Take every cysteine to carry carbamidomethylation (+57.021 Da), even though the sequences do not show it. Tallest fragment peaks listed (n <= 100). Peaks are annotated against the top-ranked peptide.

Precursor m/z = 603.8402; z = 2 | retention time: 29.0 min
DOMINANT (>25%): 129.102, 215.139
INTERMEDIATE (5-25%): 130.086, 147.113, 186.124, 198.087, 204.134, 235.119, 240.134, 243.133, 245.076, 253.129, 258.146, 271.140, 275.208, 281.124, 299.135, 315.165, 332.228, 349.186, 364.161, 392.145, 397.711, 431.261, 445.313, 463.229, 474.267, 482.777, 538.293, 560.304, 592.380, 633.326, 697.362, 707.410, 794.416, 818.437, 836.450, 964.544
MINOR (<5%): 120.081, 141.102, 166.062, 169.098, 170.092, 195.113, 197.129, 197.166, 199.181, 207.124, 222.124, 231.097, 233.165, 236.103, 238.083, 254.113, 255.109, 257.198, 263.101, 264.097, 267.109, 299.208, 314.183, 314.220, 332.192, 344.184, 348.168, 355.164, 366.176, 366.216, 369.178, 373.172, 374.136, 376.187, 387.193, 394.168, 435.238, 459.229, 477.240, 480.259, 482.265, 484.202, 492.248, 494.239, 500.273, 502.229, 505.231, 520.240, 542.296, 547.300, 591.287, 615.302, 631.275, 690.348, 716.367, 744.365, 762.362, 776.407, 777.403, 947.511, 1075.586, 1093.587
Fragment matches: y1+ +K (147.113), y2+ +K (275.208), y3+ +G (332.228), y4+ +I (445.313), y5+ +F (592.380), y6+ +D (707.410), y7+ +E (836.450), y8+ +K (964.544), y8++ (482.777), y9+ +E (1093.587), y9++ (547.300), b2+ +LE (243.133), b4+ +KE (500.273), b5+ +D (615.302), b6+ +F (762.362), y1-H2O+ (129.102), y1-NH3+ (130.086), y2-H2O+ (257.198), y3-H2O+ (314.220), y7-H2O+ (818.437), y8-NH3+ (947.511), y8-NH3++ (474.267), y9-H2O+ (1075.586), y9-H2O++ (538.293), b4-H2O+ (482.265), b6-H2O+ (744.365), b6-NH3++ (373.172), a2+ (215.139), int(IGK) (299.208), int(EDF-H2O) (374.136), int(DFI) (376.187), int(EDF) (392.145), int(EDFI) (505.231), int(KEDF) (520.240), immonium F (120.081)
Best hit: LEKEDFIGKK (99%)
Modifications: none
Molecular formula: C55H91N13O17
Theoretical neutral mass: 1205.6656 Da
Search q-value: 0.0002

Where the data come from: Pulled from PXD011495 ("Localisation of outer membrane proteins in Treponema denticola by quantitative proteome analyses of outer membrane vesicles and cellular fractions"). This sample is of Treponema denticola ATCC 35405 origin. Sample conditions: strain: ATCC 35405. The protease here was trypsin. Spectra from Q Exactive.